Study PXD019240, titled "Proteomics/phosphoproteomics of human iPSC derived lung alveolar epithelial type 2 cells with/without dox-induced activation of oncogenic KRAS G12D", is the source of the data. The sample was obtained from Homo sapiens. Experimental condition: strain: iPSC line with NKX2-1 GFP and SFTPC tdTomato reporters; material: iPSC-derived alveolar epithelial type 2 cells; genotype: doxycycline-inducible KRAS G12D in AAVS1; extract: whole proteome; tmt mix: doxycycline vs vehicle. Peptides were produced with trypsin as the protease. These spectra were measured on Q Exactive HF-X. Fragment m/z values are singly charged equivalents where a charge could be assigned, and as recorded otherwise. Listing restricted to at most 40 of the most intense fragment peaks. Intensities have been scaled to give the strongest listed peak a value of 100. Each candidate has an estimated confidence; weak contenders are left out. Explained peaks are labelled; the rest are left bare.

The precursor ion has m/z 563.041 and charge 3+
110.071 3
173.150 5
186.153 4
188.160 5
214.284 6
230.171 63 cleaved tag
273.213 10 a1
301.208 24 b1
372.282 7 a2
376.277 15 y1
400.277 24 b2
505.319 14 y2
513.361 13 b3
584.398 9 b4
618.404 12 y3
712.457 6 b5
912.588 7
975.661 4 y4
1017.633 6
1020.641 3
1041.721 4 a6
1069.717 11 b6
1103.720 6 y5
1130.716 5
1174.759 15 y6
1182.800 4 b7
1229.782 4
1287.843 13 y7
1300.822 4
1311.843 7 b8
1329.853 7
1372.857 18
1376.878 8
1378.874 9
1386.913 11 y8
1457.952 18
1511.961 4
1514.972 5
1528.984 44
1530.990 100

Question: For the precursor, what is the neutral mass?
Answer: Applying (m/z − 1.00728) × 3 yields 1686.101 Da.

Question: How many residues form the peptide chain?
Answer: Residue count: 9.

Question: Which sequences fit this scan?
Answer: [TMT6plex]-AVLAQK[TMT6plex]IEK[TMT6plex] (prob. 99%)

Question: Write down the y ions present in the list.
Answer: y1, y2, y3, y4, y5, y6, y7 and y8.

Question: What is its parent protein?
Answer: Epidermal growth factor receptor kinase substrate 8-like protein 2 (EPS8L2, Q9H6S3), residues 246 to 254.

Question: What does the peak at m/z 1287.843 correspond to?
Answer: Peak at m/z 1287.843, assigned y7: the last 7 residues (LAQKIEK), charge 1+.